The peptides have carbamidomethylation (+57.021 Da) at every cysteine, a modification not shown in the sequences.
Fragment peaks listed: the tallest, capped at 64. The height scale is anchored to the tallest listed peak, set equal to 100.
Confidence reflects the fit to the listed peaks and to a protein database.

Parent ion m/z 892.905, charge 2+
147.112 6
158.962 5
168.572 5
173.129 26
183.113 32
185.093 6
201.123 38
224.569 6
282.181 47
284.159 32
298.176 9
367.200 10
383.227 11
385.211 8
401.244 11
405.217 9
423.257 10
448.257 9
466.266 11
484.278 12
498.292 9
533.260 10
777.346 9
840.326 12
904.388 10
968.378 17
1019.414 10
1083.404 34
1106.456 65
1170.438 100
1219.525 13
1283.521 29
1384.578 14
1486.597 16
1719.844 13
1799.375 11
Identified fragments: {"y1+": 147.11, "a2+": 173.13, "b2-H2O+": 183.11, "b2+": 201.12, "b3-H2O+": 282.18, "b4-H2O+": 383.23, "b4+": 401.24, "b5-H2O+": 484.28, "y5+": 533.26, "y7+": 840.33, "y9+": 968.38, "y10-CH4SO+": 1019.41, "y10+": 1083.40, "y11+": 1170.44, "y12-CH4SO+": 1219.53, "y12+": 1283.52, "y13+": 1384.58}
Candidate sequences: {"VTVTTISDGACM(ox)EGEAK": 0.99}
Modifications: oxidation on M12
Chemical formula: C71H121N19O30S2
Calculated monoisotopic mass: 1783.7968 Da
Share of listed intensity explained: 63%
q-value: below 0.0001

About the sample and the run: Conditions of this sample: organism: Bdellovibrio bacteriovorus; material: cells; extract: whole cell extract; method: Q Exactive, HCD, 120 min gradient. Cleaved with trypsin. MS2 fragmentation method: HCD.